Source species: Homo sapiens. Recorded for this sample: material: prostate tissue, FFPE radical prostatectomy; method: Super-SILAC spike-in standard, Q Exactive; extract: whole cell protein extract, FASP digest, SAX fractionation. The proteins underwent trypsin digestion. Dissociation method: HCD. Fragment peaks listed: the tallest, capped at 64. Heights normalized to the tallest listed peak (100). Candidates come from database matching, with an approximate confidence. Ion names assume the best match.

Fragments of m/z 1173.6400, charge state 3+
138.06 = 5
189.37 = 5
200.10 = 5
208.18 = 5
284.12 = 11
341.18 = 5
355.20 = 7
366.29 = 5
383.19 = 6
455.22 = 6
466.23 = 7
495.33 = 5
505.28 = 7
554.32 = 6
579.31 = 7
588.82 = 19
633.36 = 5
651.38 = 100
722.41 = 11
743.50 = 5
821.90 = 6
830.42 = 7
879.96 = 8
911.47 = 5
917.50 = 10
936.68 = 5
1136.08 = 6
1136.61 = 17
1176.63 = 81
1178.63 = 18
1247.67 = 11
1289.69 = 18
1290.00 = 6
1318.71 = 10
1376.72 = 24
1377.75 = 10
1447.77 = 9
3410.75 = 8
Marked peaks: int. QA at 200.10 | int. DPA at 284.12 | int. VDPA at 383.19 | int. PASAQ at 455.22 | int. PPGVD at 466.23 | int. PPPAAA at 505.28 | y6 at 554.32 | b6 at 579.31 | y13++ at 588.82 | y7 at 651.38 | y8 at 722.41 | b10 at 917.50 | b13 at 1176.63 | y14 at 1247.67 | b14 at 1289.69 | y15 at 1318.71 | b15 at 1376.72 | y30-NH3++ at 1377.75
Sequence: LPPGVDPAAVTSALSPEGVLSIQAAPASAQAPPPAAAK with an M+1 precursor (fairly high); alternatively LPPGVDPAAVTSALSPEGVLSIQ[Deamidated]AAPASAQAPPPAAAK (very low)
The 1 Da shift has two readings: isotope or deamidation.
Mods: none; Calculated mass: 3516.8828 Da; Explained intensity: 71%; Source protein: Heat shock protein beta-6 (HSPB6, O14558); Protein positions: 123-160; Protein's organism: Homo sapiens; Observed mass: 3517.898 Da (M+1 peak); Order not fixed by the main ion series: L1-D6, P7-V10, T11-A13, P16-Q23, P26-Q30, P33-K38